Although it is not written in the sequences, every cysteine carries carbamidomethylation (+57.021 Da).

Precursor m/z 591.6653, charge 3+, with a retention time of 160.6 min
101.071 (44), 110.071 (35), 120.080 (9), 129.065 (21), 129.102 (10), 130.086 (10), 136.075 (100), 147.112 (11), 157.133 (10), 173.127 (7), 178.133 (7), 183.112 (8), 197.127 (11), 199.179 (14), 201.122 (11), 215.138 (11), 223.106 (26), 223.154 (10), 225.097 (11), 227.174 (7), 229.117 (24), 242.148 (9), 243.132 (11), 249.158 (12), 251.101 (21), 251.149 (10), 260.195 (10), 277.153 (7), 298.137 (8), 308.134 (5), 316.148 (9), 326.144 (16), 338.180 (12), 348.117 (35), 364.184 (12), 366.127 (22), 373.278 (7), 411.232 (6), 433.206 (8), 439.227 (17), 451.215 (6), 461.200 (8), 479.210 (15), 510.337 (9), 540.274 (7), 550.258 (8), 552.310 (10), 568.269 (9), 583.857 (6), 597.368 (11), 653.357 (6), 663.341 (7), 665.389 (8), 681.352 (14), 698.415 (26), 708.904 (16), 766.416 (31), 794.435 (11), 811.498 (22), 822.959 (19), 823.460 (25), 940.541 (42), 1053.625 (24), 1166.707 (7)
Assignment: GALDSYLIEITSHILK
Confidence: confident
Modified residues: none; Formula: C81H133N19O25; Calculated mass: 1771.9720 Da; Mass error: +1.2 ppm; Matched intensity: 86%; Protein match: 6-phosphogluconate dehydrogenase, decarboxylating (Bm13964, A0A1I9G2L1); Position in protein: 279-294; Measured neutral mass: 1771.974 Da; Order not shown by the fragments: G1-A2
Matched peaks:
- a2+, 101.071
- immonium H, 110.071
- b2+, 129.065
- y1-H2O+, 129.102
- y1-NH3+, 130.086
- immonium Y, 136.075
- y1+, 147.112
- internal IT-H2O, 197.127
- internal LI-CO, 199.179
- internal LD-CO, 201.122
- internal IT, 215.138
- internal SY-CO, 223.106
- internal HI-CO, 223.154
- internal SH, 225.097
- internal LI, 227.174
- internal LD, 229.117
- b3+, 242.148
- internal IE, 243.132
- internal YL-CO, 249.158
- internal SY, 251.101
- internal HI, 251.149
- y2+, 260.195
- internal YL, 277.153
- internal LDS-H2O, 298.137
- internal TSH-H2O, 308.134
- internal LDS, 316.148
- internal TSH, 326.144
- internal SHI, 338.180
- internal DSY-H2O, 348.117
- internal SYL, 364.184
- internal DSY, 366.127
- y3+, 373.278
- internal ITSH, 439.227
- internal LDSY, 479.210
- y4+, 510.337
- y10++, 583.857
- y5+, 597.368
- y11++, 665.389
- y6+, 698.415
- y12++, 708.904
- y13++, 766.416
- y7+, 811.498
- y14++, 822.959
- y14++ isotope, 823.460
- y8+, 940.541
- y9+, 1053.625
- y10+, 1166.707

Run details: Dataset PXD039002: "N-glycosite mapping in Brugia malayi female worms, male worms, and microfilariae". The sample material stems from Brugia malayi. Recorded for this sample: material: microfilariae; time: microfilariae; treatment: PNGase F deglycosylation in 18O water; extract: total tryptic peptides (no enrichment). The protease here was trypsin. Spectra from Q Exactive, fragmentation method HCD.